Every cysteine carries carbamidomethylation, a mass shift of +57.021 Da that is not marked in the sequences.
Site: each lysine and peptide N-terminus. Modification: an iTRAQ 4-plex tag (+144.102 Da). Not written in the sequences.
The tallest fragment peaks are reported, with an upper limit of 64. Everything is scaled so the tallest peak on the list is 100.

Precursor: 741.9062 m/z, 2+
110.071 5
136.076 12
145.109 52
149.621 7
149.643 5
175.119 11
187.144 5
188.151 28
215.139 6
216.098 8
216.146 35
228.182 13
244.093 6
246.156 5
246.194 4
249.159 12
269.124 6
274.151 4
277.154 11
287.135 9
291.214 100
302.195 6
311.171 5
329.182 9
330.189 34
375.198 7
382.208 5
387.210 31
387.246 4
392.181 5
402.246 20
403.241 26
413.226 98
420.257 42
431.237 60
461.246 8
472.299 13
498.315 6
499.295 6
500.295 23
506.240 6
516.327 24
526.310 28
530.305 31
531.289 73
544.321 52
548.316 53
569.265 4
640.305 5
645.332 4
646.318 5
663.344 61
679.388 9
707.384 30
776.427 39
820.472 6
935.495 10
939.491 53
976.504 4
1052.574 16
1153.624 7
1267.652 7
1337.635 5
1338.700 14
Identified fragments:
291.21,y1 +K
420.26,y2 +E
548.32,y3 +Q
663.34,y4 +D
776.43,y5 +I
939.49,y6 +Y
1052.57,y7 +L
1153.62,y8 +T
216.15,b1 +A
330.19,b2 +N
431.24,b3 +T
544.32,b4 +L
707.38,b5 +Y
820.47,b6 +I
935.50,b7 +D
402.25,y2-18
530.31,y3-18
531.29,y3-17
645.33,y4-18
646.32,y4-17
461.25,y6-18^2+
413.23,b3-18
526.31,b4-18
188.15,a1
302.20,a2
403.24,a3
516.33,a4
679.39,a5
187.14,TL-28 internal
215.14,TL internal
216.10,NT internal
244.09,DQ internal
249.16,LY-28 internal
277.15,LY internal
311.17,NTL-18 internal
329.18,NTL internal
392.18,YID internal
136.08,immonium Y
145.11,cleaved tag
Sequence: ANTLYIDQEK
How sure: 99%
Runners-up: none in contention
Molecular formula: C60[13C]6H107N15[15N]2O21; Calculated mass: 1481.7969 Da; Error: +0.6 ppm; Intensity explained: 84%; Bond coverage: 9 of 9; Measured neutral mass: 1481.798 Da; Order not fixed by the main ion series: none

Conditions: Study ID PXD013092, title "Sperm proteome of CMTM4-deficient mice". Taxon: Mus musculus. Sample details: material: sperm; itraq mix: Cmtm4 knockout and wild type. Protease used: trypsin. Data acquired on Q Exactive.